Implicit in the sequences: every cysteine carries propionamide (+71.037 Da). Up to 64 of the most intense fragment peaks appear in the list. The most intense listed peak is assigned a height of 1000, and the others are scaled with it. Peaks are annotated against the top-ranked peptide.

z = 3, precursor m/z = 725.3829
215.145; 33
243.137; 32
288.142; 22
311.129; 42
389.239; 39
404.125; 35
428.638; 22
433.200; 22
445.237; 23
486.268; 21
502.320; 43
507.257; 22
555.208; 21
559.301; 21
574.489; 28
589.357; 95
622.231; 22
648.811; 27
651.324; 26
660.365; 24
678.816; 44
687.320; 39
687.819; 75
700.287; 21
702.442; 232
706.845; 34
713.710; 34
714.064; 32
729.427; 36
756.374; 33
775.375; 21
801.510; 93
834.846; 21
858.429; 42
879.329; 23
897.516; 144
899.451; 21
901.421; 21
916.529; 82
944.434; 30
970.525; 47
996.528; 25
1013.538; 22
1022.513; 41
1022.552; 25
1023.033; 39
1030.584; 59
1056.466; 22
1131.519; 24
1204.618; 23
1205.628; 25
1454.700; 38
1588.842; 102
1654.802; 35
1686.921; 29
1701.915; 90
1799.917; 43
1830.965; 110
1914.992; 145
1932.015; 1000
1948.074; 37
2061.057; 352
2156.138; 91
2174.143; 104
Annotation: 243.137 -> b2; 389.239 -> y3; 404.125 -> internal CND; 502.320 -> y4; 589.357 -> y5; 678.816 -> b11-NH3++; 687.320 -> b11++; 702.442 -> y6; 801.510 -> y7; 916.529 -> y8; 970.525 -> b8; 1013.538 -> y9-NH3; 1022.513 -> y17-NH3++; 1030.584 -> y9; 1204.618 -> y10; 1205.628 -> y10 13C; 1454.700 -> b12-H2O; 1588.842 -> y13; 1654.802 -> b14-H2O; 1701.915 -> y14; 1830.965 -> y15; 1914.992 -> y16-NH3; 1932.015 -> y16; 2061.057 -> y17; 2174.143 -> precursor
Sequences that fit:
1. IETELRDICNDVLSLLEK: confident, 99%
Elemental formula: C93H160N24O33S
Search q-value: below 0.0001
From protein: 14-3-3 protein zeta/delta (YWHAZ, P63104)
Position in protein: 86-103
Stretches of unproven order: R6-I8, L16-K18

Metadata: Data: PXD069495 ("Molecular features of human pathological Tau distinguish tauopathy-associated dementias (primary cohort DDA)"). Source species: Homo sapiens. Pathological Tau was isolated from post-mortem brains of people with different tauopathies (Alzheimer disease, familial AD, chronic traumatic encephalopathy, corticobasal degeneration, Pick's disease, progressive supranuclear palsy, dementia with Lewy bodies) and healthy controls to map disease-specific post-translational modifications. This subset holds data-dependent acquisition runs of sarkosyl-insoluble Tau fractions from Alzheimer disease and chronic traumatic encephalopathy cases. Conditions of this sample: material: cerebral cortex; clinical group: Alzheimer disease; extract: sarkosyl-insoluble fraction. Proteolysis: trypsin. These spectra were measured on timsTOF Pro.